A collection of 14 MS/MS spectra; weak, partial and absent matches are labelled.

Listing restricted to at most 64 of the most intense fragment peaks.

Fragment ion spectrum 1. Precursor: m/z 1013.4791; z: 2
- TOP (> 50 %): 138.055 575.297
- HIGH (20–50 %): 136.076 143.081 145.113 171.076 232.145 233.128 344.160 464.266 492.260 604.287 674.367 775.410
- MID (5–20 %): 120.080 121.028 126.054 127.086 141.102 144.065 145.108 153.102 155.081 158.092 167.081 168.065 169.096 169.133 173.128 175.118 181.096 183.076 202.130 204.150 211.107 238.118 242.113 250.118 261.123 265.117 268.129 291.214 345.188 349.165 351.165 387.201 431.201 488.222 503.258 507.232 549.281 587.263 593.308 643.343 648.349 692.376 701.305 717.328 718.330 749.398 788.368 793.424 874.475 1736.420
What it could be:
1) (itraq4)-SPYTVTVGQAC(cam)NPSAC(pam)R, 75%
2) other, 25%
Peak assignments: 175.118 -> y1 +R; 349.165 -> y2 +C(pam); 507.232 -> y4 +SA; 604.287 -> y5 +P; 718.330 -> y6 +N; 717.328 -> y13^2+; 232.145 -> b1 +(itraq4)-S; 492.260 -> b3 +PY; 593.308 -> b4 +T; 692.376 -> b5 +V; 793.424 -> b6 +T; 158.092 -> y1-NH3; 587.263 -> y5-NH3; 701.305 -> y6-NH3; 575.297 -> b4-H2O; 674.367 -> b5-H2O; 775.410 -> b6-H2O; 874.475 -> b7-H2O; 204.150 -> a1; 464.266 -> a3; 233.128 -> internal-PY-CO; 261.123 -> internal-PY; 265.117 -> internal-YT; 136.076 -> Y immonium; 145.108 -> intact tag

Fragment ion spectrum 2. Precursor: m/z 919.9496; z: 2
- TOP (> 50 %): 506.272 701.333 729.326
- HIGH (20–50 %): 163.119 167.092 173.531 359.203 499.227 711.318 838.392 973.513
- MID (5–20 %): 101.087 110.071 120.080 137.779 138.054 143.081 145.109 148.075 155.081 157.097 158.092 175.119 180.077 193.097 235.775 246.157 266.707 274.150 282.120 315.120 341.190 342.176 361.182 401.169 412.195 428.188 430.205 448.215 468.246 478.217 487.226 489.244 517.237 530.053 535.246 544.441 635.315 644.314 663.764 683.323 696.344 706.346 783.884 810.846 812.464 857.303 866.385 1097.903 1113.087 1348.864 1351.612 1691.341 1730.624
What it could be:
1) (itraq4)-ESSSH(cam)HPGIAEFPSR, 75%
2) other, 25%
Peak assignments: 175.119 -> y1 +R; 359.203 -> y3 +PS; 506.272 -> y4 +F; 635.315 -> y5 +E; 706.346 -> y6 +A; 973.513 -> y9 +PGI; 696.344 -> y12^2+ +SH(cam)H; 274.150 -> b1 +(itraq4)-E; 361.182 -> b2 +S; 448.215 -> b3 +S; 535.246 -> b4 +S; 729.326 -> b5 +H(cam); 866.385 -> b6 +H; 158.092 -> y1-NH3; 341.190 -> y3-H2O; 342.176 -> y3-NH3; 489.244 -> y4-NH3; 644.314 -> y11-NH3^2+; 430.205 -> b3-H2O; 517.237 -> b4-H2O; 711.318 -> b5-H2O; 246.157 -> a1; 701.333 -> a5; 838.392 -> a6; 155.081 -> internal-PG; 282.120 -> internal-SH(cam); 468.246 -> internal-PGIAE; 110.071 -> H immonium; 120.080 -> F immonium; 145.109 -> intact tag

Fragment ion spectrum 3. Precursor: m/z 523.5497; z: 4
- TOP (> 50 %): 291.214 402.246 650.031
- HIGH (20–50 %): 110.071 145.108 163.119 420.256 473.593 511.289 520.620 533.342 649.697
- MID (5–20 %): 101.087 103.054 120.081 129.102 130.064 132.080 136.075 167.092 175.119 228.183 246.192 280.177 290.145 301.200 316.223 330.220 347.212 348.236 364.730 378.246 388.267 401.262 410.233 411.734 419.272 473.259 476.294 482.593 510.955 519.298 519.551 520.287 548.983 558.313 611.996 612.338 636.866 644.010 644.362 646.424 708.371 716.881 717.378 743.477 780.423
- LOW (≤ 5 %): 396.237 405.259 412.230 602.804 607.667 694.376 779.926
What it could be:
1) (itraq4)-LK(itraq4)EC(cam)C(cam)D(-h2o)K(itraq4)PLLEK(itraq4), 90%
Peak assignments: 291.214 -> y1 +K(itraq4); 420.256 -> y2 +E; 533.342 -> y3 +L; 646.424 -> y4 +L; 743.477 -> y5 +P; 636.866 -> y8^2+ +C(cam)D(-h2o)K(itraq4); 716.881 -> y9^2+ +C(cam); 611.996 -> y11^3+ +K(itraq4)E; 330.220 -> b3^2+ +(itraq4)-LK(itraq4)E; 410.233 -> b4^2+ +C(cam); 482.593 -> b8^3+; 779.926 -> b9^2+ +L; 520.287 -> b9^3+; 402.246 -> y2-H2O; 708.371 -> y9-NH3^2+; 519.298 -> p-NH3^4+; 145.108 -> intact tag; 519.551 -> p-NH3^4+ iso1; 520.620 -> b9^3+ iso1; 717.378 -> y9^2+ iso1; 780.423 -> b9^2+ iso1

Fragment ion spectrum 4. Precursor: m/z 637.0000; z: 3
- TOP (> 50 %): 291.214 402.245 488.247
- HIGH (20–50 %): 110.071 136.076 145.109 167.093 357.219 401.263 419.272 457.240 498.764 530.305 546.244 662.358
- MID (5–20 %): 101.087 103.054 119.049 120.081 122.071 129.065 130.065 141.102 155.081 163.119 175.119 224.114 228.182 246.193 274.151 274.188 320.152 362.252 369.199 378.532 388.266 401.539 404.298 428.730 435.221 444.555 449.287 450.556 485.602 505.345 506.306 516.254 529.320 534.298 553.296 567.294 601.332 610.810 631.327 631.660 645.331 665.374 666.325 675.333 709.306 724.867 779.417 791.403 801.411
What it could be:
1) (itraq4)-YSNSALGH(cam)VNC(cam)TIK(itraq4), 65%
2) other, 35%
Peak assignments: 291.214 -> y1 +K(itraq4); 404.298 -> y2 +I; 505.345 -> y3 +T; 665.374 -> y4 +C(cam); 779.417 -> y5 +N; 801.411 -> y13^2+; 516.254 -> b8^2+; 274.188 -> y1-NH3; 631.327 -> p-NH3^3+; 110.071 -> H immonium; 136.076 -> Y immonium; 145.109 -> intact tag; 631.660 -> p-NH3^3+ iso1

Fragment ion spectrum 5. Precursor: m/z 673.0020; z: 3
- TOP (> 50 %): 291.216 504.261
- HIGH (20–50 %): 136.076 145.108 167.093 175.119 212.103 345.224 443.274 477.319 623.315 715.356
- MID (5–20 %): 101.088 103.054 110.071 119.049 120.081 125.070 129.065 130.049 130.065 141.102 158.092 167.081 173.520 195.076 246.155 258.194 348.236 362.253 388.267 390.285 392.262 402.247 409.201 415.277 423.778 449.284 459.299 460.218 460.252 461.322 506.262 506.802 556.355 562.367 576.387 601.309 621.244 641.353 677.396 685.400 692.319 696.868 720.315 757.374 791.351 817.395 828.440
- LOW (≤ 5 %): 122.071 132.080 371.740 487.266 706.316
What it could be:
1) (itraq4)-IMDPNIVGSEH(cam)YDVAR, 90%
Peak assignments: 175.119 -> y1 +R; 246.155 -> y2 +A; 345.224 -> y3 +V; 460.252 -> y4 +D; 623.315 -> y5 +Y; 817.395 -> y6 +H(cam); 409.201 -> y6^2+; 757.374 -> y13^2+; 258.194 -> b1 +(itraq4)-I; 504.261 -> b3 +MD; 601.309 -> b4 +P; 715.356 -> b5 +N; 828.440 -> b6 +I; 158.092 -> y1-NH3; 110.071 -> H immonium; 136.076 -> Y immonium; 145.108 -> intact tag

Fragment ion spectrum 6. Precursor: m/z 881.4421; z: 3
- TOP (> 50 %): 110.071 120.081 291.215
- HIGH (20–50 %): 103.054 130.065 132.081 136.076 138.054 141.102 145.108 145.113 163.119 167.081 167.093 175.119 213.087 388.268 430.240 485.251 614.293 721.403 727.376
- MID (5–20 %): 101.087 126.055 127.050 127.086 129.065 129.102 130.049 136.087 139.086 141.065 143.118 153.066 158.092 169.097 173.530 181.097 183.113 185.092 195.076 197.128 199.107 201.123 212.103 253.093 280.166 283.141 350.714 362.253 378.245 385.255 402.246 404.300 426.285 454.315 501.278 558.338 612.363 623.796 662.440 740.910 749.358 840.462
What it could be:
1) (itraq4)-VVTNYNSAHDQNSNLLIEYFR at M+1, 50%
2) (itraq4)-VVTNYN(deam)SAHDQNSNLLIEYFR, 10%
3) other, 40%
Peak assignments (first sequence): 175.119 -> y1 +R; 485.251 -> y3 +YF; 614.293 -> y4 +E; 727.376 -> y5 +I; 840.462 -> y6 +L; 558.338 -> b4; 721.403 -> b5 +Y; 158.092 -> y1-NH3; 426.285 -> b3-H2O; 110.071 -> H immonium; 120.081 -> F immonium; 136.076 -> Y immonium; 145.108 -> intact tag

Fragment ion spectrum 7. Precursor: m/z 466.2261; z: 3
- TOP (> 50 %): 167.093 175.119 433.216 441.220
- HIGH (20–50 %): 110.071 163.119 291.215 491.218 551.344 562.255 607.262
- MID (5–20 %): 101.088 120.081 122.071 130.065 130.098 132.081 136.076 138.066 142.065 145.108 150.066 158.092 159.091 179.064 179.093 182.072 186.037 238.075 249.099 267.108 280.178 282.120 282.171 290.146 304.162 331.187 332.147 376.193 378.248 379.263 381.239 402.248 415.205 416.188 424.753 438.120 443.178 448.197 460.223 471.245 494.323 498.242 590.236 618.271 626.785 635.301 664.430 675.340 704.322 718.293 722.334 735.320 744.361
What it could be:
1) (itraq4)-WC(cam)ALSH(cam)HER, 45%
2) (itraq4)-WC(cam)ALSHH(cam)ER, 30%
3) other, 25%
Peak assignments (first sequence): 175.119 -> y1 +R; 304.162 -> y2 +E; 441.220 -> y3 +H; 635.301 -> y4 +H(cam); 722.334 -> y5 +S; 331.187 -> b1 +(itraq4)-W; 491.218 -> b2 +C(cam); 562.255 -> b3 +A; 675.340 -> b4 +L; 158.092 -> y1-NH3; 618.271 -> y4-NH3; 704.322 -> y5-H2O; 744.361 -> b5-H2O; 460.223 -> p-H2O^3+; 110.071 -> H immonium; 159.091 -> W immonium; 145.108 -> intact tag

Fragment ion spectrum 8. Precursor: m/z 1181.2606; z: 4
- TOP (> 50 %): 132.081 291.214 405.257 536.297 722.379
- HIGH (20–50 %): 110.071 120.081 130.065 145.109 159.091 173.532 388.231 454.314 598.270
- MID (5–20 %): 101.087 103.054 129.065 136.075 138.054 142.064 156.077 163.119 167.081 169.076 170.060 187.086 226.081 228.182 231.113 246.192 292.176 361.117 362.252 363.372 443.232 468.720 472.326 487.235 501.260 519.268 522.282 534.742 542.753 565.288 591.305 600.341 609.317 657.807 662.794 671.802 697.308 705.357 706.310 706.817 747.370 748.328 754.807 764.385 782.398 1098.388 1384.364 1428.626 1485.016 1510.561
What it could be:
1) (itraq4)-FFTSHN(deam)GMQFSTWDNDNDK(itraq4)FEGNC(cam)AEQDGSGWWMNK(itraq4) at M+1, 90%
Peak assignments: 291.214 -> y1 +K(itraq4); 405.257 -> y2 +N; 536.297 -> y3 +M; 722.379 -> y4 +W; 292.176 -> b1 +(itraq4)-F; 764.385 -> b5; 468.720 -> b7^2+ +N(deam)G; 598.270 -> b9^2+ +MQ; 671.802 -> b10^2+ +F; 388.231 -> y2-NH3; 519.268 -> y3-NH3; 705.357 -> y4-NH3; 522.282 -> b3-H2O; 609.317 -> b4-H2O; 662.794 -> b10-H2O^2+; 706.310 -> b11-H2O^2+; 361.117 -> internal-C(cam)AE; 110.071 -> H immonium; 120.081 -> F immonium; 159.091 -> W immonium; 145.109 -> intact tag; 706.817 -> b11-H2O^2+ iso1

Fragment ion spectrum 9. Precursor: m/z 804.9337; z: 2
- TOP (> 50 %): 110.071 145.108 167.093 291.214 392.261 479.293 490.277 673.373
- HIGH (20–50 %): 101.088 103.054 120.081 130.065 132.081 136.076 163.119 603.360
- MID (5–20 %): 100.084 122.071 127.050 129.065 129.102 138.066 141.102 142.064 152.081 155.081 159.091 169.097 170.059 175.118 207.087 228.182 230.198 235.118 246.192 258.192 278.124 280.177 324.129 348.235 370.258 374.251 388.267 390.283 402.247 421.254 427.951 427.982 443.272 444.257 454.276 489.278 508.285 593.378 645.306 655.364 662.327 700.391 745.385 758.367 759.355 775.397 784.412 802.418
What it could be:
1) (itraq4)-IYSLWEH(cam)STK(itraq4), 75%
2) other, 25%
Peak assignments: 291.214 -> y1 +K(itraq4); 392.261 -> y2 +T; 479.293 -> y3 +S; 673.373 -> y4 +H(cam); 802.418 -> y5 +E; 258.192 -> b1 +(itraq4)-I; 421.254 -> b2 +Y; 508.285 -> b3 +S; 374.251 -> y2-H2O; 655.364 -> y4-H2O; 784.412 -> y5-H2O; 490.277 -> b3-H2O; 603.360 -> b4-H2O; 230.198 -> a1; 324.129 -> internal-EH(cam); 110.071 -> H immonium; 136.076 -> Y immonium; 159.091 -> W immonium; 145.108 -> intact tag

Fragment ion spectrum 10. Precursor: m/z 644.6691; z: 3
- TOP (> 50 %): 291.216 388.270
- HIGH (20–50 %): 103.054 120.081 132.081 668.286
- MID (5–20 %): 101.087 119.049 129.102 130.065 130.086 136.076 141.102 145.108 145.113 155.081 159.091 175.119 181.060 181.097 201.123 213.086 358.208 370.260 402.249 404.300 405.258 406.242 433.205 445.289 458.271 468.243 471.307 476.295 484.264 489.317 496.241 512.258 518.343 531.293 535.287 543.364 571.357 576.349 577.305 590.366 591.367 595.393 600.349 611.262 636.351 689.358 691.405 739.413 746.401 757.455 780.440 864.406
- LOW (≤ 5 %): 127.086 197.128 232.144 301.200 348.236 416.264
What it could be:
1) (itraq4)-GMYDGPVFDLTTTPK(itraq4) at M+2, 99%
Peak assignments: 291.216 -> y1 +K(itraq4); 388.270 -> y2 +P; 489.317 -> y3 +T; 590.366 -> y4 +T; 496.241 -> b3 +(itraq4)-GMY; 611.262 -> b4 +D; 668.286 -> b5 +G; 864.406 -> b7 +PV; 370.260 -> y2-H2O; 471.307 -> y3-H2O; 468.243 -> a3; 127.086 -> internal-GP-CO; 155.081 -> internal-GP; 197.128 -> internal-PV; 120.081 -> F immonium; 136.076 -> Y immonium; 591.367 -> y4 iso1

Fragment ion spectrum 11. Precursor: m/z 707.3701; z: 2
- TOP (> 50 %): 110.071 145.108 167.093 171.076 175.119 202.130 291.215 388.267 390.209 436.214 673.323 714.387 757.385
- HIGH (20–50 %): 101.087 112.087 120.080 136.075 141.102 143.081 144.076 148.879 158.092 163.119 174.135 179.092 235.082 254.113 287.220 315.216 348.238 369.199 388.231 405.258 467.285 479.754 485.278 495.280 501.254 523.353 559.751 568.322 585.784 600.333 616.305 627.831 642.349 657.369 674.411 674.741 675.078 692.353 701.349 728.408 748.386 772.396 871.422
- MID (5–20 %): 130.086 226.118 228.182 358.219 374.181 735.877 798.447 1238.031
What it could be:
1) (itraq4)-VNHFVPE(cam)AGSR, 60%
2) other, 40%
Peak assignments: 175.119 -> y1 +R; 390.209 -> y4 +AGS; 673.323 -> y6 +PE(cam); 772.396 -> y7 +V; 585.784 -> y10^2+ +NHF; 358.219 -> b2 +(itraq4)-VN; 495.280 -> b3 +H; 642.349 -> b4 +F; 158.092 -> y1-NH3; 467.285 -> a3; 110.071 -> H immonium; 112.087 -> R-NH3 immonium; 120.080 -> F immonium; 145.108 -> intact tag

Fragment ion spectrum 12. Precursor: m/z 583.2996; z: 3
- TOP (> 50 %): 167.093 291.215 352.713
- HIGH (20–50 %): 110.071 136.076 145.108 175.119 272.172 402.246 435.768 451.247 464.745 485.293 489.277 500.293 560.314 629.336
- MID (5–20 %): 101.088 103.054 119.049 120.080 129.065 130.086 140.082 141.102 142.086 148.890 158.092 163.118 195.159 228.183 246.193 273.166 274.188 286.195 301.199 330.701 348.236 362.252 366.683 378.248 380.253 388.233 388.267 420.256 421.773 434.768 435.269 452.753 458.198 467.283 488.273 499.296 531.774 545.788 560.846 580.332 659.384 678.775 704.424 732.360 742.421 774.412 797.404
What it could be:
1) (itraq4)-QLNEINYEDH(cam)K(itraq4), 75%
2) other, 25%
Peak assignments: 291.215 -> y1 +K(itraq4); 485.293 -> y2 +H(cam); 273.166 -> b1 +(itraq4)-Q; 500.293 -> b3 +LN; 629.336 -> b4 +E; 742.421 -> b5 +I; 274.188 -> y1-NH3; 467.283 -> y2-H2O; 110.071 -> H immonium; 136.076 -> Y immonium; 145.108 -> intact tag

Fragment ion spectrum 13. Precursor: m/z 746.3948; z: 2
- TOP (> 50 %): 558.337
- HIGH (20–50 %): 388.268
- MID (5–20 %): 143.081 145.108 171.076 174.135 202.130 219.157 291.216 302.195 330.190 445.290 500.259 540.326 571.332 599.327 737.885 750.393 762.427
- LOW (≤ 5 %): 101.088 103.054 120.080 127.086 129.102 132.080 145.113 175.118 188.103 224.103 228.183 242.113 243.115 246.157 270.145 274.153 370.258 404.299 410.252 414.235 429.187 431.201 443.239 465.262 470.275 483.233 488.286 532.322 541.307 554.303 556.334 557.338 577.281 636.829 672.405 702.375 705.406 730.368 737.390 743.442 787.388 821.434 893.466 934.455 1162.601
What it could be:
1) (itraq4)-GQP(ox)GVMGFP(ox)GPK(itraq4), 75%
2) other, 25%
Peak assignments: 291.216 -> y1 +K(itraq4); 388.268 -> y2 +P; 445.290 -> y3 +G; 558.337 -> y4 +P(ox); 705.406 -> y5 +F; 762.427 -> y6 +G; 893.466 -> y7 +M; 1162.601 -> y10 +P(ox)GV; 202.130 -> b1 +(itraq4)-G; 330.190 -> b2 +Q; 443.239 -> b3 +P(ox); 500.259 -> b4 +G; 599.327 -> b5 +V; 730.368 -> b6 +M; 787.388 -> b7 +G; 934.455 -> b8 +F; 370.258 -> y2-H2O; 540.326 -> y4-H2O; 541.307 -> y4-NH3; 483.233 -> b4-NH3; 174.135 -> a1; 302.195 -> a2; 571.332 -> a5; 702.375 -> a6; 737.390 -> p-H2O^2+; 737.885 -> p-NH3^2+; 143.081 -> internal-P(ox)G-CO; 171.076 -> internal-P(ox)G; 242.113 -> internal-QP(ox); 270.145 -> internal-P(ox)GV; 120.080 -> F immonium; 145.108 -> intact tag

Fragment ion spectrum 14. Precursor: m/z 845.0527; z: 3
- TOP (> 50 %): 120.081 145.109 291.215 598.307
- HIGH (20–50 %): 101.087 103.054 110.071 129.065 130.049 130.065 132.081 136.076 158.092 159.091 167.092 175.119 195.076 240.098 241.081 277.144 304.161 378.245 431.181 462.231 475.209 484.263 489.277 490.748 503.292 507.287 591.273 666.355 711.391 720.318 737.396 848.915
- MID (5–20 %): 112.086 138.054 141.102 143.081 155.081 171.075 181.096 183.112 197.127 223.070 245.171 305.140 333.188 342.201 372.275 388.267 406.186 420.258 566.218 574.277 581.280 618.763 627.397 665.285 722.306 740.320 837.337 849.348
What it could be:
1) (itraq4)-C(cam)TC(cam)VGN(deam)GRGEWTC(cam)IAYSQLR, 90%
Peak assignments: 175.119 -> y1 +R; 503.292 -> y4 +SQL; 666.355 -> y5 +Y; 737.396 -> y6 +A; 848.915 -> y14^2+; 305.140 -> b1 +(itraq4)-C(cam); 406.186 -> b2 +T; 566.218 -> b3 +C(cam); 665.285 -> b4 +V; 722.306 -> b5 +G; 837.337 -> b6 +N(deam); 618.763 -> b10^2+; 158.092 -> y1-NH3; 277.144 -> a1; 112.086 -> R-NH3 immonium; 136.076 -> Y immonium; 159.091 -> W immonium; 145.109 -> intact tag

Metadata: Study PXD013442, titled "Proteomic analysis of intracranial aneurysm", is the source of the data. The analysed material came from Homo sapiens. Experimental condition: material: brain vessel tissue; groups in itraq mix: control and three intracranial aneurysm subgroups (pooled). Protein cleavage by trypsin. How were the spectra acquired? On LTQ Orbitrap, using HCD.